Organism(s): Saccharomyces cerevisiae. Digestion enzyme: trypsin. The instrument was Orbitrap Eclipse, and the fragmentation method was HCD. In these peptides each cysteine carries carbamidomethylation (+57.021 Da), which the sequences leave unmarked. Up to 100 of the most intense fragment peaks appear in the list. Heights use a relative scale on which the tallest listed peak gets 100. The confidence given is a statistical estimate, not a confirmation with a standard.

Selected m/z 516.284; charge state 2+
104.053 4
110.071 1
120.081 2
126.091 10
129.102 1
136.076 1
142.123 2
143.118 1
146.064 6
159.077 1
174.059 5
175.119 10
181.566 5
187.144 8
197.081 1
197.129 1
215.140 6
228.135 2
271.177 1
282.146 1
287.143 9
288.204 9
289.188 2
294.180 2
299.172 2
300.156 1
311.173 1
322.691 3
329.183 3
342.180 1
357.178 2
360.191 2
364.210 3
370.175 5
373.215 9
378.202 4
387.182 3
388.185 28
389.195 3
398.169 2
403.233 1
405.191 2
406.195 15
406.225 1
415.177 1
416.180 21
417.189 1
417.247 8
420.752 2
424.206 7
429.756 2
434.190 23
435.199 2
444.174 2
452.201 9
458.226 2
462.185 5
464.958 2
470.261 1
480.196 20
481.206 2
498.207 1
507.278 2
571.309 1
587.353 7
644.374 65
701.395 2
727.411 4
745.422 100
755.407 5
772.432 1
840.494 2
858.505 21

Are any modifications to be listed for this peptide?
Yes, as follows: acetylation on the N-terminus and acetylation on K5.

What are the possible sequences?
{"(ac)-MITGK(ac)ELR": 0.99}

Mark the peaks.
104.053 imm. M | 126.091 imm. K(ac)-NH3 | 143.118 imm. K(ac) | 146.064 a_1 | 159.077 int TG | 174.059 b_1 | 175.119 y_1 | 187.144 int IT-CO | 197.129 int IT-H2O | 215.140 int IT | 228.135 int GK(ac) | 271.177 y_2-NH3 | 282.146 int K(ac)E-H2O | 287.143 b_2 | 288.204 y_2 | 294.180 y_4(2+) | 300.156 int K(ac)E | 311.173 int TGK(ac)-H2O | 322.691 y_5(2+) | 329.183 int TGK(ac) | 357.178 int GK(ac)E | 364.210 y_6-H2O(2+) | 373.215 y_6(2+) | 417.247 y_3 | 420.752 y_7-H2O(2+) | 429.756 y_7(2+) | 458.226 int TGK(ac)E | 470.261 int GK(ac)EL | 507.278 precursor-H2O(2+) | 587.353 y_4 | 644.374 y_5 | 727.411 y_6-H2O | 745.422 y_6 | 840.494 y_7-H2O | 858.505 y_7